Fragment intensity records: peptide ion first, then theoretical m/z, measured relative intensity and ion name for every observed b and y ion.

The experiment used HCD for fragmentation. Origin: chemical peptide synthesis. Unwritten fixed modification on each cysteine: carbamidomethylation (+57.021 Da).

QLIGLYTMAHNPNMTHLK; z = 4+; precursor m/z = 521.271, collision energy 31
147.113[999] y1+
242.150[258] b2+
260.197[238] y2+
372.197[100] y6++
388.198[49] y10+++
397.256[71] y3+
412.255[146] b4+
498.303[129] y4+
525.340[55] b5+
546.274[65] y9++
581.793[127] y10++
614.311[55] y16+++
621.819[54] b11++
629.344[42] y5+
647.313[250] y11++
697.837[377] y12++
727.366[163] b13++
743.387[55] y6+
779.369[232] y13++
789.451[109] b7+
835.911[48] y14++
840.440[388] y7+
864.421[77] y15++
954.483[116] y8+
1091.542[90] y9+
1162.579[27] y10+

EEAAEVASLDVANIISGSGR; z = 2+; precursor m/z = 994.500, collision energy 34
175.119[126] y1+
232.140[38] y2+
259.092[153] b2+
319.172[34] y3+
330.130[224] b3+
376.194[86] y4+
401.167[184] b4+
463.226[247] y5+
530.209[134] b5+
576.310[223] y6+
629.278[94] b6+
689.394[90] y7+
700.315[39] b7+
787.347[19] b8+
803.437[196] y8+
874.474[384] y9+
973.543[412] y10+
1015.458[18] b10+
1088.569[657] y11+
1201.654[341] y12+
1288.686[838] y13+
1359.723[999] y14+
1458.791[385] y15+
1587.834[148] y16+
1658.871[51] y17+
1729.908[20] y18+

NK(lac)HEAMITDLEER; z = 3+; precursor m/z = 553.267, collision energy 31
175.119[164] y1+
273.648[20] y4++
291.138[22] b4++
304.162[277] y2+
315.166[57] b2+
326.656[144] b5++
381.685[39] y6++
392.176[61] b6++
433.204[330] y3+
448.718[15] b7++
452.225[70] b3+
499.242[59] b8++
546.288[490] y4+
556.756[14] b9++
581.268[117] b4+
603.787[2] y10++
613.298[3] b10++
652.305[496] b5+
661.315[632] y5+
672.317[1] y11++
762.363[999] y6+
783.345[685] b6+
875.447[169] y7+
896.429[93] b7+
997.477[5] b8+
1006.487[30] y8+
1077.525[2] y9+
1112.504[38] b9+
1206.567[1] y10+

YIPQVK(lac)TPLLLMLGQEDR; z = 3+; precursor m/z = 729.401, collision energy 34
175.119[224] y1+
277.155[87] b2+
290.146[114] y2+
359.180[20] y6++
419.188[53] y3+
451.753[16] b7++
500.279[40] b8++
502.266[12] b4+
547.247[110] y4+
556.821[24] b9++
601.334[37] b5+
604.269[999] y5+
613.363[10] b10++
642.853[7] y11++
717.353[574] y6+
801.451[59] b6+
848.393[483] y7+
902.498[105] b7+
961.477[292] y8+
999.551[15] b8+
1074.561[141] y9+
1112.635[99] b9+
1187.645[27] y10+
1225.719[82] b10+
1284.698[110] y11+
1338.803[15] b11+
1385.746[39] y12+
1585.862[25] y13+
1684.930[15] y14+

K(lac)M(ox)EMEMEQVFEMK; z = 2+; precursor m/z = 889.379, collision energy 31
147.113[795] y1+
278.153[999] y2+
348.159[680] b2+
391.199[61] y6++
407.196[371] y3+
477.201[655] b3+
554.264[640] y4+
608.242[157] b4+
612.751[6] b9++
651.282[71] y10++
653.333[350] y5+
686.285[17] b10++
737.284[280] b5+
781.391[206] y6+
816.327[103] b12++
868.325[91] b6+
910.434[134] y7+
997.367[40] b7+
1041.474[207] y8+
1125.426[13] b8+
1170.517[290] y9+
1224.495[8] b9+
1301.557[270] y10+
1430.600[379] y11+
1577.635[20] y12+

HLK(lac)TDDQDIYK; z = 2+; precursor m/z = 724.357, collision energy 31
147.113[483] y1+
251.150[999] b2+
310.176[778] y2+
334.174[9] b5++
391.190[6] y6++
391.688[42] b6++
423.260[191] y3+
451.266[215] b3+
455.717[20] b7++
513.230[86] b8++
538.287[70] y4+
552.314[61] b4+
569.772[2] b9++
599.285[7] y9++
651.304[1] b10++
655.827[37] y10++
666.346[154] y5+
667.341[176] b5+
781.373[100] y6+
782.368[214] b6+
896.400[78] y7+
910.427[50] b7+
997.447[256] y8+
1025.453[546] b8+
1138.537[287] b9+
1197.563[425] y9+
1301.601[55] b10+
1310.647[166] y10+

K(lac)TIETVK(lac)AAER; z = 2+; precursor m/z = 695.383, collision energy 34
175.119[529] y1+
302.171[339] b2+
304.162[81] y2+
373.214[46] y6++
375.199[128] y3+
415.255[140] b3+
446.236[175] y4+
646.352[312] y5+
745.420[176] y6+
846.468[524] y7+
975.511[915] y8+
1088.595[999] y9+
1189.642[409] y10+

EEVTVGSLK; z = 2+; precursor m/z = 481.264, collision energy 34
147.113[559] y1+
259.092[276] b2+
260.197[302] y2+
347.229[153] y3+
404.250[999] y4+
503.319[619] y5+
604.366[927] y6+
703.435[404] y7+

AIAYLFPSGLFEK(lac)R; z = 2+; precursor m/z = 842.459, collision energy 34
175.119[93] y1+
185.128[193] b2+
256.166[265] b3+
375.235[105] y2+
419.229[168] b4+
503.272[45] y8++
504.278[31] y3+
532.313[26] b5+
576.806[14] y9++
651.346[32] y4+
764.430[9] y5+
821.452[51] y6+
908.484[82] y7+
1005.536[999] y8+
1152.605[455] y9+
1265.689[186] y10+
1428.752[40] y11+
1499.789[35] y12+